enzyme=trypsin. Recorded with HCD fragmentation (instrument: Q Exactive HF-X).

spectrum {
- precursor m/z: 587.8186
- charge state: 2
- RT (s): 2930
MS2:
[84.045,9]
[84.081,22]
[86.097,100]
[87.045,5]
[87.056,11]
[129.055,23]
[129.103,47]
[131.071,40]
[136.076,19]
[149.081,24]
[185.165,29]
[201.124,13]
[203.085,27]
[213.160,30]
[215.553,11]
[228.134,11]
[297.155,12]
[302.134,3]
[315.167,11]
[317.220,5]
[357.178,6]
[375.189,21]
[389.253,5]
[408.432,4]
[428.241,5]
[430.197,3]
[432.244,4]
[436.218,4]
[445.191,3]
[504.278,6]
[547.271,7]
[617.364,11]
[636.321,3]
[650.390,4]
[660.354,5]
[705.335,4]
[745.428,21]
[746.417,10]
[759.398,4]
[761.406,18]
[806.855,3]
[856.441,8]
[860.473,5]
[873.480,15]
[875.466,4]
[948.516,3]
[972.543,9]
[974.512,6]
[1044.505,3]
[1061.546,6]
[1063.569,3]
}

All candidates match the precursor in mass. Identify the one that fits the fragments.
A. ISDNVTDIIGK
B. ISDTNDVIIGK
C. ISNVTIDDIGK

C - ISNVTIDDIGK. Matched b and y ion counts: 5 for A, 4 for B and 10 for C.

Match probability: 0.99
Ion assignments:
86.097 → immonium L/I
129.103 → y1-H2O
84.081 → immonium K-NH3
761.406 → y7
201.124 → b2
297.155 → b3-H2O
315.167 → b3
87.056 → immonium N
547.271 → y5
974.512 → y9
1061.546 → y10
660.354 → y6
860.473 → y8
317.220 → y3
432.244 → y4
445.191 → internal TIDD
1044.505 → y10-NH3